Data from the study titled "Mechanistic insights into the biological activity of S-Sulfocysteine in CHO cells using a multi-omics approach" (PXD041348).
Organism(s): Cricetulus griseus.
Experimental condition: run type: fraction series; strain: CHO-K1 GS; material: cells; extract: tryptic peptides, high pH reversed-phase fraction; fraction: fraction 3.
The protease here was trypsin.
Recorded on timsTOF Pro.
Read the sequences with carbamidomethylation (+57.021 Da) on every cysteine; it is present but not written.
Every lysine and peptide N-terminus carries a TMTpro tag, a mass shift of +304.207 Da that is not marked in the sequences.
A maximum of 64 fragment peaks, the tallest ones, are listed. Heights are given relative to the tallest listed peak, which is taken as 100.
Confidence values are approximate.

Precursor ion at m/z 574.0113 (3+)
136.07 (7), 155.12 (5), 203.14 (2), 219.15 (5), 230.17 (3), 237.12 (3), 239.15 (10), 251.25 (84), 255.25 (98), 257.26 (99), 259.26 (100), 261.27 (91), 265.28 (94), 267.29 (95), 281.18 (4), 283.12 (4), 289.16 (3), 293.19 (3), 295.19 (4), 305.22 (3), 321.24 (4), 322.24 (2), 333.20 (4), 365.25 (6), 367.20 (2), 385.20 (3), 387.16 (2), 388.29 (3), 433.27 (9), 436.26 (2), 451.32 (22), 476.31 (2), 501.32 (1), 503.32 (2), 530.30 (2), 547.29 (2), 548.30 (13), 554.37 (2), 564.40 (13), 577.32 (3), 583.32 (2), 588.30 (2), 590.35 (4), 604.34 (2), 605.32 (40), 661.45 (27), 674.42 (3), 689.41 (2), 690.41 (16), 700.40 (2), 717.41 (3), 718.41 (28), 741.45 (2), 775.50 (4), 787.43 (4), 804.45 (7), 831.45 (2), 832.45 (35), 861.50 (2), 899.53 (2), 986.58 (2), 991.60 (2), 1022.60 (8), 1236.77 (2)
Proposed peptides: {"QDGLNLNPLK": "very high"}
Precursor error: -3.2 ppm
Share of listed intensity explained: 22%
Precursor neutral mass: 1719.012 Da
Residues whose order the peaks leave open: none
Fragment assignments:
605.32 b3
832.45 b5
718.41 b4
661.45 y3
451.32 y1
690.41 a4
548.30 b2
564.40 y2
433.27 b1
804.45 a5
775.50 y4
305.22 whole tag
577.32 a3
700.40 b4-H2O